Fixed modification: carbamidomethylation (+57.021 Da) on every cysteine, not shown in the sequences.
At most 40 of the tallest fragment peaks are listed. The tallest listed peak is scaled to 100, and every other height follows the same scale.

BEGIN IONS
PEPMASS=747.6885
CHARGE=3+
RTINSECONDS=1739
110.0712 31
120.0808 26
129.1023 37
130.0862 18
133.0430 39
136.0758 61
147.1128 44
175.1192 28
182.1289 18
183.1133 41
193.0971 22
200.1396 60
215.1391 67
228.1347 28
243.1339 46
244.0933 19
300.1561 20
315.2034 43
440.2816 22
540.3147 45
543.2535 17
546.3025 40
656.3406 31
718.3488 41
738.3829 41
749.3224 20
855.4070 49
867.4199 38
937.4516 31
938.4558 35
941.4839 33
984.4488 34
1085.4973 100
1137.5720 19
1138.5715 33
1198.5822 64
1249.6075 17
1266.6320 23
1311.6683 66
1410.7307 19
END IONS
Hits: {"TFGHLSLGQICCPDDPQPAK": "very likely, 90%"}
Mass error: +3.7 ppm
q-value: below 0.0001
Protein: Microtubule-actin cross-linking factor 1, isoforms 6/7 (MACF1, O94854)
Organism: Homo sapiens
Stretches of unproven order: T1-Q9, I10-C12, P13-D15, P16-Q17, P18-A19
Explained peaks: 200.1396: y2-H2O, 540.3147: y5, 147.1128: y1, 315.2034: y3, 133.0430: immonium C(cam), 867.4199: y8, 129.1023: y1-H2O, 941.4839: b9, 110.0712: immonium H, 120.0808: immonium F, 130.0862: y1-NH3

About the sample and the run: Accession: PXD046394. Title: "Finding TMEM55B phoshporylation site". Derived from Homo sapiens. Sample details: strain: U2OS; material: cells; genotype: TMEM55B wild type-GFP expression (adenovirus); treatment: sodium arsenite; dose: 300 µM; time: 2 h; extract: GFP pull-down, gel band, chymotrypsin digest. The fragmentation method was HCD, and the measurements were made on Orbitrap Fusion Lumos.